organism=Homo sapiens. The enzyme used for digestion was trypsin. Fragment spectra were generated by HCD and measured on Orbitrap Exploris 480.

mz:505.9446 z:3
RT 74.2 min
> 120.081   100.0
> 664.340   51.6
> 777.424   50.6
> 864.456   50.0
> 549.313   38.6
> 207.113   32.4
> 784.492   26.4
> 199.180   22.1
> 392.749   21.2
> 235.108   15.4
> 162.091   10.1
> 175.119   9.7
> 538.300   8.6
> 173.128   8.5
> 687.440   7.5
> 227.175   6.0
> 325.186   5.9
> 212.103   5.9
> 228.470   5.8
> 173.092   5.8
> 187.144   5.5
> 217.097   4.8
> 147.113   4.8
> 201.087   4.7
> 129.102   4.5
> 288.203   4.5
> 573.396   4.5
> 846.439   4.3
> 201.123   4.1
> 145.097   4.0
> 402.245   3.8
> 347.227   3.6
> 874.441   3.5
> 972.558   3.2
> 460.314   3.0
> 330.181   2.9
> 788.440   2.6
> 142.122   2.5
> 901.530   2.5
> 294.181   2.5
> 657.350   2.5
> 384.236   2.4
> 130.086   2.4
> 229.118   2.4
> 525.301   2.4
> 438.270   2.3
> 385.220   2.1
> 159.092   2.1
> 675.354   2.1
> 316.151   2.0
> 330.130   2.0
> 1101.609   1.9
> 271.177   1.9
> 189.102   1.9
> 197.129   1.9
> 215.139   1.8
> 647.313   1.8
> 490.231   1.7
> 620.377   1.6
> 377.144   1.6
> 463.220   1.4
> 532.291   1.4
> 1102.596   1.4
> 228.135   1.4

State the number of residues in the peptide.
13 residues in total.

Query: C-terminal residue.
That is lysine (K).

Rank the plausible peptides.
* ITAEEALLHPFFK [0.99]

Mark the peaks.
120.08 immonium F, 129.10 y1-H2O, 130.09 y1-NH3, 147.11 y1, 187.14 a2, 197.13 b2-H2O, 215.14 b2, 294.18 y2, 330.13 internal AEE, 538.30 y4, 675.35 y5, 788.44 y6, 901.53 y7, 972.56 y8, 1101.61 y9
Likely also present: LLPNLLSLK [z=2] - 227.18 b2, 347.23 y3, 438.27 b4, 460.31 y4, 573.40 y5, 687.44 y6, 784.49 y7